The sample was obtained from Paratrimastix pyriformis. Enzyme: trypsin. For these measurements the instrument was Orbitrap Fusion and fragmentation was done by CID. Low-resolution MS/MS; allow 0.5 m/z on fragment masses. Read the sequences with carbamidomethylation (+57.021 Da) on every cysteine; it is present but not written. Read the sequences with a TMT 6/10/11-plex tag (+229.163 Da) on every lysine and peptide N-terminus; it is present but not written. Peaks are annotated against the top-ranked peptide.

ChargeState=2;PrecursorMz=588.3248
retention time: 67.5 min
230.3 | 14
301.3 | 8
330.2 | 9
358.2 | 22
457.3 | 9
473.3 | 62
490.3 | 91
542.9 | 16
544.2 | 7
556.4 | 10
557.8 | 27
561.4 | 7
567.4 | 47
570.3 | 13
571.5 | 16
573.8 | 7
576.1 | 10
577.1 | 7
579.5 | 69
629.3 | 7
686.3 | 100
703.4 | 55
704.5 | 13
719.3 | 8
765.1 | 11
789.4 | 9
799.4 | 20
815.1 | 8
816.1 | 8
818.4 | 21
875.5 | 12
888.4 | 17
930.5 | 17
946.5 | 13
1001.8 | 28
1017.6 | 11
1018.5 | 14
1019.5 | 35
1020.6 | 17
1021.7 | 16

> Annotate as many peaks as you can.
- 330.2: a1
- 358.2: b1
- 457.3: b2
- 473.3: y4-NH3
- 490.3: y4
- 571.5: b3
- 579.5: prec-H2O(2+)
- 686.3: b4
- 719.3: y6
- 799.4: b5
- 818.4: y7
- 930.5: b6
- 1001.8: b7

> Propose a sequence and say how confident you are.
QVNDLMAR 0.99